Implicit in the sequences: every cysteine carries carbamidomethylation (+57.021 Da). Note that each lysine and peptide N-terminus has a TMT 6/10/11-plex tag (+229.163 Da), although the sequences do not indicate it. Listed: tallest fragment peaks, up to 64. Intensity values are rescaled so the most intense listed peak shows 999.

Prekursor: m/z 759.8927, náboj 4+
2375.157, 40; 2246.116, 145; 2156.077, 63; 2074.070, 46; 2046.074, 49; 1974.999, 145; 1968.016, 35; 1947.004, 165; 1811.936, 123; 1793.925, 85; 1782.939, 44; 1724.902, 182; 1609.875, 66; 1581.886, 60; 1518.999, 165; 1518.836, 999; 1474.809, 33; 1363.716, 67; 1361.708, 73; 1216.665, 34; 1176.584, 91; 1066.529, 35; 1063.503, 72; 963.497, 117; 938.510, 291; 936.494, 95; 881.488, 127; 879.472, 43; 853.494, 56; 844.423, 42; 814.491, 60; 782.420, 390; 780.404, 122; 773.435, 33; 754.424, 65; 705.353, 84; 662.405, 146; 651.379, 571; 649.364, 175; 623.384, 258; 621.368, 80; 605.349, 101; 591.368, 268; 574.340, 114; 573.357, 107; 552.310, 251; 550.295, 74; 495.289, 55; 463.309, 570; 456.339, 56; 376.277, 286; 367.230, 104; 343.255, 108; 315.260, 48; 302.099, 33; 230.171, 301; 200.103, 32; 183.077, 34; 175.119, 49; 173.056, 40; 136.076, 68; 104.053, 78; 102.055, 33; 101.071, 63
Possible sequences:
1. HQGVMVGM(ox)GQKD(-h2o)SYVGDEAQSK (low, 60%)
2. HQGVMVGM(ox)GQKDS(-h2o)YVGDEAQSK (very low, 25%)
The site of the modification is ambiguous.
Ion assignments under the best match: imm(Q) 101.071; imm(E) 102.055; imm(M) 104.053; imm(Y) 136.076; int(GD) 173.056; int(AQ) 200.103; tag ion 230.171; int(GDE) 302.099; b1+ 367.230; y1+ 376.277; y2+ 463.309; b2+ 495.289; b3+ 552.310; y3-H2O+ 573.357; y3-NH3+ 574.340; y3+ 591.368; a4+ 623.384; b4+ 651.379; y4+ 662.405; a5+ 754.424; y5-H2O+ 773.435; b5+ 782.420; a6+ 853.494; b6+ 881.488; b7+ 938.510; y7+ 963.497; b11-H2O+ 1609.875; b12+ 1724.902; b13-H2O+ 1793.925; b13+ 1811.936; a14+ 1947.004; b14+ 1974.999; a15+ 2046.074; b15+ 2074.070; y16+ 2156.077; b17+ 2246.116; b18+ 2375.157

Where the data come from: Taxon: Homo sapiens. Sample details: strain: iPSC line with NKX2-1 GFP and SFTPC tdTomato reporters; material: iPSC-derived alveolar epithelial type 2 cells; genotype: doxycycline-inducible KRAS G12D in AAVS1; extract: whole proteome; tmt mix: doxycycline vs vehicle. The digesting enzyme was trypsin. Instrument for these spectra: Q Exactive HF-X. Fragment m/z values are singly charged equivalents where a charge could be assigned, and as recorded otherwise.